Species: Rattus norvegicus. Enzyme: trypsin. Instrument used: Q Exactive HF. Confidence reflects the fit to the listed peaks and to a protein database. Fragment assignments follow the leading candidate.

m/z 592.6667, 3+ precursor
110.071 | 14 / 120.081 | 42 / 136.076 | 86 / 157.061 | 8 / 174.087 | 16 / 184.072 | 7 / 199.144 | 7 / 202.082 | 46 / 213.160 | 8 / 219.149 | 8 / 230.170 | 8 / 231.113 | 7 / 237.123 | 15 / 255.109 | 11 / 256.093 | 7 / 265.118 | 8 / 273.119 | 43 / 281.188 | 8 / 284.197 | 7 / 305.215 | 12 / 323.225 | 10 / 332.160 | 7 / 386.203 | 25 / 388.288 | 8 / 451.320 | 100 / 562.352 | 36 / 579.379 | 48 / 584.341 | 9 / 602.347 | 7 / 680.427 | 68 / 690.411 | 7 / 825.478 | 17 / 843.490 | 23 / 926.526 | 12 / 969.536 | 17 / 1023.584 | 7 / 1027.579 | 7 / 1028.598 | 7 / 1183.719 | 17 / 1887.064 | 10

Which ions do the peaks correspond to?
y1 +K(tmtpro): 451.320
y2 +Q: 579.379
y3 +T: 680.427
y4 +Y: 843.490
b2 +NS: 202.082
b3 +A: 273.119
b4 +L: 386.203
b6 +VV: 584.341
y2-NH3: 562.352
y4-H2O: 825.478
y5-H2O: 926.526
y6-H2O: 1027.579
b2-H2O: 184.072
b3-H2O: 255.109
b3-NH3: 256.093
a2: 174.087
internal VV: 199.144
internal LV: 213.160
internal TY-CO: 237.123
internal TY: 265.118
internal ALV: 284.197
immonium F: 120.081
immonium Y: 136.076
whole tag: 305.215

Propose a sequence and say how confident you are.
  NSALVVFTTYTQK(tmtpro) (high, 99%)

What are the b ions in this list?
b2, b3, b4 and b6.

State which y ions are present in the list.
y1, y2, y3 and y4.

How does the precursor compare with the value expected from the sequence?
Theoretical m/z 592.6669; mass error -0.4 ppm.